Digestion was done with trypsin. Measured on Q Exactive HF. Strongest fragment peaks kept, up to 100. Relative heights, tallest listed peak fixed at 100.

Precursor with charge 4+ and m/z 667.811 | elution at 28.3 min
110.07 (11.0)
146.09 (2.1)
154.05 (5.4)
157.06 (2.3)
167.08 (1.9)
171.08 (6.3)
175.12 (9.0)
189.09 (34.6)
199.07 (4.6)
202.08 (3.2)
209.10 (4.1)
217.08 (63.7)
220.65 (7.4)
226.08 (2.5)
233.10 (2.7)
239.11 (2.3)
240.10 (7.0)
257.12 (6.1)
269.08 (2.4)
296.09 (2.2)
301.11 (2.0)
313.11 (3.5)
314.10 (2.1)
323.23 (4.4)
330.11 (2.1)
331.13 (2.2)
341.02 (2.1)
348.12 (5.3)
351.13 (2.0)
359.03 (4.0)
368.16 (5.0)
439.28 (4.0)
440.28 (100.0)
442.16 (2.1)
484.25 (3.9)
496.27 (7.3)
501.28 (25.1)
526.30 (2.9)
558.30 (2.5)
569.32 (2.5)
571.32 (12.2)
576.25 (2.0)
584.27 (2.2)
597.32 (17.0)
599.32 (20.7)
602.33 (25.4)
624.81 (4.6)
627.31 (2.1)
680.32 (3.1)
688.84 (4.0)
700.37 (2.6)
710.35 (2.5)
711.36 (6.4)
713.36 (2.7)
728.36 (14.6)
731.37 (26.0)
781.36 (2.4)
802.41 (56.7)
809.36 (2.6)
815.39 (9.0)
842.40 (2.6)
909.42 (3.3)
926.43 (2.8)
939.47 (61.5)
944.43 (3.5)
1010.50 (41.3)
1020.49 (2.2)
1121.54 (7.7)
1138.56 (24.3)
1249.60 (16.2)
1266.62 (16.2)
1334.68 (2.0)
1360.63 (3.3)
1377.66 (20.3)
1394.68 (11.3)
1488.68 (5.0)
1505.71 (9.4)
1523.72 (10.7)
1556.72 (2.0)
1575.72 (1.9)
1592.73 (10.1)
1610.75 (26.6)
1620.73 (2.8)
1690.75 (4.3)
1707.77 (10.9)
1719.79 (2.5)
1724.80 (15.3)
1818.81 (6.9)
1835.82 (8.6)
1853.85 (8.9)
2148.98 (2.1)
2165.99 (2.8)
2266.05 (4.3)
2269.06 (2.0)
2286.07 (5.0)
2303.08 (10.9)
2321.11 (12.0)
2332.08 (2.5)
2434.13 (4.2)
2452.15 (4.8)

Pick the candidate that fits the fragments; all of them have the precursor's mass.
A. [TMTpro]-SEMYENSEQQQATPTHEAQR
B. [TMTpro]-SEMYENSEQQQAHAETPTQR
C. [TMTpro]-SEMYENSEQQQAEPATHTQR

B, [TMTpro]-SEMYENSEQQQAHAETPTQR.

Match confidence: very high
Marked peaks: 110.07 immonium H | 175.12 y(1) | 189.09 internal SE-CO | 199.07 internal SE-H2O | 202.08 internal NS | 209.10 internal AH | 217.08 internal SE | 257.12 internal QQ | 313.11 internal ENS-H2O | 331.13 internal ENS | 484.25 y(4)-NH3 | 501.28 y(4) | 602.33 y(5) | 624.81 y(11)-H2O(2+) | 688.84 y(12)-H2O(2+) | 713.36 y(6)-H2O | 731.37 y(6) | 802.41 y(7) | 815.39 b(4) | 926.43 b(5)-H2O | 939.47 y(8) | 944.43 b(5) | 1010.50 y(9) | 1121.54 y(10)-NH3 | 1138.56 y(10) | 1249.60 y(11)-NH3 | 1266.62 y(11) | 1377.66 y(12)-NH3 | 1394.68 y(12) | 1505.71 y(13)-H2O | 1523.72 y(13) | 1592.73 y(14)-H2O | 1610.75 y(14) | 1707.77 y(15)-NH3 | 1724.80 y(15) | 1835.82 y(16)-H2O | 1853.85 y(16)